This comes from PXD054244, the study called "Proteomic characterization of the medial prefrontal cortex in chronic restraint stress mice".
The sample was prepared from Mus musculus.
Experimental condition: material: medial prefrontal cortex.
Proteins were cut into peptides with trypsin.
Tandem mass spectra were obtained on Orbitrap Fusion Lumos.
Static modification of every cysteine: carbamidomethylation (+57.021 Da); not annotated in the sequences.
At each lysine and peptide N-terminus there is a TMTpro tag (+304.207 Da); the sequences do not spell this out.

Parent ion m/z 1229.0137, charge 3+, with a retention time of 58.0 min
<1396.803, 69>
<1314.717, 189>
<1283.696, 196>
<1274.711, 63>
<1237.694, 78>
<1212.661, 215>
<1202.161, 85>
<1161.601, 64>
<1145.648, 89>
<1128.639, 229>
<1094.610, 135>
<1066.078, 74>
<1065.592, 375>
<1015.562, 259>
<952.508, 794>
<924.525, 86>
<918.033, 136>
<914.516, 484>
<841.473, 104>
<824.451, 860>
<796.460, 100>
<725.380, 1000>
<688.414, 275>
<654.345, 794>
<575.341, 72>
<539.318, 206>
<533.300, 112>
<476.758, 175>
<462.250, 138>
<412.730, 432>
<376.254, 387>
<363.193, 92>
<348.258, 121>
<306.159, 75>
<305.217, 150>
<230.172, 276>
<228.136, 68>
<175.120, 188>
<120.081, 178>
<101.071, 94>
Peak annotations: 175.120 = y1 +R, 306.159 = y2 +M, 462.250 = y4 +GV, 575.341 = y5 +L, 688.414 = y6 +L, 914.516 = y8 +PE, 1015.562 = y9 +T, 1128.639 = y10 +I, 1314.717 = y12 +GE, 1066.078 = y17++, 1094.610 = y18++ +G, 376.254 = b1 +A, 539.318 = b2 +Y, 654.345 = b3 +D, 725.380 = b4 +A, 824.451 = b5 +V, 952.508 = b6 +Q, 1065.592 = b7 +L, 1212.661 = b8 +F, 1283.696 = b9 +A, 1396.803 = b10 +L, 348.258 = a1, 796.460 = a5, 228.136 = internal-VQ, 101.071 = imm Q, 120.081 = imm F, 305.217 = cleaved tag
Potential peptides: {"AYDAVQLFALTGPAESKGEITPELLGVMR": "99%"}
PTMs: only the fixed ones; Elemental formula: C154[13C]14H272N36[15N]4O49S; Calculated mass: 3684.0094 Da; Mass error: +2.7 ppm; Intensity explained: 81%; Cleavages seen: 21 of 28; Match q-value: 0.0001; From protein: Guanine nucleotide-binding protein G(z) subunit alpha (Gnaz, O70443); Protein positions: 101-129; Species: Mus musculus